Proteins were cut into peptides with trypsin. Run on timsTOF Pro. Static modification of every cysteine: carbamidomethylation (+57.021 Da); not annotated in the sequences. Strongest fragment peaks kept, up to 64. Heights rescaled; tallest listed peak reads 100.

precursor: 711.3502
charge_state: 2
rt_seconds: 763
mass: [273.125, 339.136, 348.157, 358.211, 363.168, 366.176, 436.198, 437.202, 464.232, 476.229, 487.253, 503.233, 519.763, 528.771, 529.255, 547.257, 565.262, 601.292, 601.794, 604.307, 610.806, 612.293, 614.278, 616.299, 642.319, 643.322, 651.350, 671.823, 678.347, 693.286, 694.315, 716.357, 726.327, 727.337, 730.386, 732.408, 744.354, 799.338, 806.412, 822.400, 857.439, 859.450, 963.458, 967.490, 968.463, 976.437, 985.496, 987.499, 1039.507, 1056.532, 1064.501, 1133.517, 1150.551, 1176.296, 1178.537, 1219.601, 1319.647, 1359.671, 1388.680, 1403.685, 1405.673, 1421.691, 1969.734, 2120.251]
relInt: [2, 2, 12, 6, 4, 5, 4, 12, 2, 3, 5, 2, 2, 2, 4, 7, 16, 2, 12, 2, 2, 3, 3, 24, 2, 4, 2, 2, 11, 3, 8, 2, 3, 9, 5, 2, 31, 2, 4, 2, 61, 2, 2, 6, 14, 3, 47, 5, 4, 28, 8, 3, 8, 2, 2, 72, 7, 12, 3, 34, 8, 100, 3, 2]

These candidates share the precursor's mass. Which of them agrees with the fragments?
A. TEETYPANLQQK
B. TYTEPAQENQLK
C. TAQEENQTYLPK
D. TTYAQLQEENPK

Select D (TTYAQLQEENPK). Ion types: b and y; matched: 0 for A, 2 for B, 1 for C and 15 for D.

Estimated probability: 99%
Assignments: 348.157 b3-H2O, 358.211 y3, 363.168 int. YAQ, 437.202 b4, 487.253 y4, 519.763 y9-H2O^2, 528.771 y9^2, 547.257 b5-H2O, 565.262 b5, 601.292 y10-H2O^2, 601.794 y10-NH3^2, 616.299 y5, 678.347 b6, 727.337 y6-NH3, 744.354 y6, 806.412 b7, 857.439 y7, 967.490 y8-H2O, 968.463 y8-NH3, 985.496 y8, 1039.507 y9-NH3, 1056.532 y9, 1064.501 b9, 1178.537 b10, 1219.601 y10, 1421.691 precursor